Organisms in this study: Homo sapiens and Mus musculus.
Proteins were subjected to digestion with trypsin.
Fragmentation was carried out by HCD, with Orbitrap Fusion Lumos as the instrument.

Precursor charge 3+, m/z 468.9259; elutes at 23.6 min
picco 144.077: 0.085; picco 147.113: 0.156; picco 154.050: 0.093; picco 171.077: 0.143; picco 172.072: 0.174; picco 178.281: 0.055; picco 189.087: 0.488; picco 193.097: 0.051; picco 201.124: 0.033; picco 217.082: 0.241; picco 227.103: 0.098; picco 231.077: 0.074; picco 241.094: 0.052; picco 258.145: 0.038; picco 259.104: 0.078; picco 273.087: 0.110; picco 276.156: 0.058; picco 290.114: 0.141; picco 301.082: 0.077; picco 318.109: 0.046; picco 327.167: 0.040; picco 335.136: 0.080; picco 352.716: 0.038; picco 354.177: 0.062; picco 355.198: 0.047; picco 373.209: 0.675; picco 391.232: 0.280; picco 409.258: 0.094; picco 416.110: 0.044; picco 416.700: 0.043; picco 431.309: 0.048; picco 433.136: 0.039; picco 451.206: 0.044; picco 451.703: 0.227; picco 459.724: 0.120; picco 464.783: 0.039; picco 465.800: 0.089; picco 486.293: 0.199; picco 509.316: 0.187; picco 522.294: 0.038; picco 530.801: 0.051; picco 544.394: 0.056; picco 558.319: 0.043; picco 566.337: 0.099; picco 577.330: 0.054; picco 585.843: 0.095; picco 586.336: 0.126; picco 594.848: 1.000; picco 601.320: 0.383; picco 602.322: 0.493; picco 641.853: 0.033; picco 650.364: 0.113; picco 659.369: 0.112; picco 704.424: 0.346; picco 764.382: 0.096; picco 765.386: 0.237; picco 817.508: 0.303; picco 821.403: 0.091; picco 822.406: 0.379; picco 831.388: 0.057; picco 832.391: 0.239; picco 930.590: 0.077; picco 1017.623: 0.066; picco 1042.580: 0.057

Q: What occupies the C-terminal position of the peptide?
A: It is lysine (K).

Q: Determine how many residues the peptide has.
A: It has 12 residues.

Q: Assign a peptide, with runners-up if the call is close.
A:
  SEGNSLIC[Carbamidomethyl]LRKK, probability 0.99

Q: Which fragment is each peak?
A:
y1: 147.11
a2: 189.09
int(SL): 201.12
b2: 217.08
int(GNS-H2O): 241.09
int(GNS): 259.10
y5 2+: 352.72
y6 2+: 409.26
y3: 431.31
y7 2+: 465.80
y8 2+: 509.32
y4: 544.39
int(C[Carbamidomethyl]LRK): 558.32
y9 2+: 566.34
y10-H2O 2+: 585.84
y10-NH3 2+: 586.34
y10 2+: 594.85
y11-H2O 2+: 650.36
y11 2+: 659.37
y5: 704.42
y6: 817.51
y7: 930.59
y8: 1017.62
Likely also present: NGYDLPEK [z=2] - b2 172.07, y2 276.16, b3 335.14, y3 373.21, y4 486.29, y5 601.32, y6 764.38, y7 821.40